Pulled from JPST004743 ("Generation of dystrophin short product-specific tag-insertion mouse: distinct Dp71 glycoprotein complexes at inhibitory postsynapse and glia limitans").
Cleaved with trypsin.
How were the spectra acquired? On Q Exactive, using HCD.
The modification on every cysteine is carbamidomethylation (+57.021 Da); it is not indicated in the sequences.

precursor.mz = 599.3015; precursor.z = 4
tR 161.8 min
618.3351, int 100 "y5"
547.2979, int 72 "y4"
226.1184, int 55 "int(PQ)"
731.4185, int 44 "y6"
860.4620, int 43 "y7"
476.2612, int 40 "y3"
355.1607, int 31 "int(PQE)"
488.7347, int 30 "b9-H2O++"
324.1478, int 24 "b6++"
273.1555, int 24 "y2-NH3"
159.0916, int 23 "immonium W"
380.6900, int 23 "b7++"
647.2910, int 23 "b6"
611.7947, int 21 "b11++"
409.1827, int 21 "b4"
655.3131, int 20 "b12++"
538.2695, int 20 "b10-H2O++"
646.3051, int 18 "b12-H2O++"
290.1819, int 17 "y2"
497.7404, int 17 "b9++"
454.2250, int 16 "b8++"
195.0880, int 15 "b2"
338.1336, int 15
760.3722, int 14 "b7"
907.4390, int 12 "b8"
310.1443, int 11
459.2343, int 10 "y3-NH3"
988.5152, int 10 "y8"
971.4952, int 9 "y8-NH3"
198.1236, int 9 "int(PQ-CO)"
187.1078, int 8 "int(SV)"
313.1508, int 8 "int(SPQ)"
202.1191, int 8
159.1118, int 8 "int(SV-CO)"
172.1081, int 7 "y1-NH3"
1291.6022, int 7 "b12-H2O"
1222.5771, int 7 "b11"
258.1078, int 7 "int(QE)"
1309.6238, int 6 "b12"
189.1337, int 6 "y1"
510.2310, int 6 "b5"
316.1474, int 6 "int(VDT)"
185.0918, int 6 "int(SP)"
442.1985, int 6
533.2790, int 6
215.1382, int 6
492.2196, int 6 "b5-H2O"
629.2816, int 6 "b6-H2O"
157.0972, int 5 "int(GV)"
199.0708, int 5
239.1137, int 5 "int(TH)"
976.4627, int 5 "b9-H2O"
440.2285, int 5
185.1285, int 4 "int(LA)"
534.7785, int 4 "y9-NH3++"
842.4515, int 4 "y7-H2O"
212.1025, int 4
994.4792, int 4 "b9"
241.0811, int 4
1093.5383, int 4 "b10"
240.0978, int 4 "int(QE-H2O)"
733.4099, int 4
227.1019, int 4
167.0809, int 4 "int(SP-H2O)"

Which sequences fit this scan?
HGVDTHLFSVESPQELAAWTR[+14.0157]
Estimated probability: 90%

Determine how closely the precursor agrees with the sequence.
Expected m/z 599.3014; deviation +0.2 ppm.

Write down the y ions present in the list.
y1, y2, y3, y4, y5, y6, y7 and y8.

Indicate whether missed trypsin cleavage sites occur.
None present.

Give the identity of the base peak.
m/z 618.3351 = y5; the last 5 residues (AAWTR), charge 1+.